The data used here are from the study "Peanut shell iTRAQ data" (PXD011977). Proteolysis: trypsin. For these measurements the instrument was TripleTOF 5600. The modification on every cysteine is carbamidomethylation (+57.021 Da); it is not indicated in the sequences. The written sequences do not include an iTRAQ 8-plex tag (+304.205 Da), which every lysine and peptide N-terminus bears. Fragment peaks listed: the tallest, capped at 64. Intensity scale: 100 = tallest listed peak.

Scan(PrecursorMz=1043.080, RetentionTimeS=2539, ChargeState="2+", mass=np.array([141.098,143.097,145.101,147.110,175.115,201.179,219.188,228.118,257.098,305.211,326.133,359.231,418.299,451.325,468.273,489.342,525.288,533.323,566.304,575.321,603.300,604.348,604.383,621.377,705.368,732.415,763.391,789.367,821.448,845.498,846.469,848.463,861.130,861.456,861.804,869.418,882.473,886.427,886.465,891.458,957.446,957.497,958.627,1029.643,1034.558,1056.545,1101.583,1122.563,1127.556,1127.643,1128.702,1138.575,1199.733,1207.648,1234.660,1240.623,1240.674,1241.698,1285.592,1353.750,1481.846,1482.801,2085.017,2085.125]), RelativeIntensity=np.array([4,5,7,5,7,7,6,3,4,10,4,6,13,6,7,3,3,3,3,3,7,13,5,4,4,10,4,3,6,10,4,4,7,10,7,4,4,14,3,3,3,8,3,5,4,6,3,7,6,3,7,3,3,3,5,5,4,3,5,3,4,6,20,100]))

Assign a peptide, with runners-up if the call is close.
LADQILAVAPADEDALR
Confidence in the match: 0.99
Alternatives: none

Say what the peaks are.
886.427 -> y8, 418.299 -> b1, 732.415 -> b4, 845.498 -> b5, 305.211 -> whole tag, 603.300 -> y5, 1128.702 -> b8, 1056.545 -> y10, 1127.556 -> y11, 1029.643 -> b7, 1034.558 -> prec-NH3(2+), 1240.674 -> y12, 489.342 -> b2, 957.446 -> y9, 789.367 -> y7, 1353.750 -> y13, 1199.733 -> b9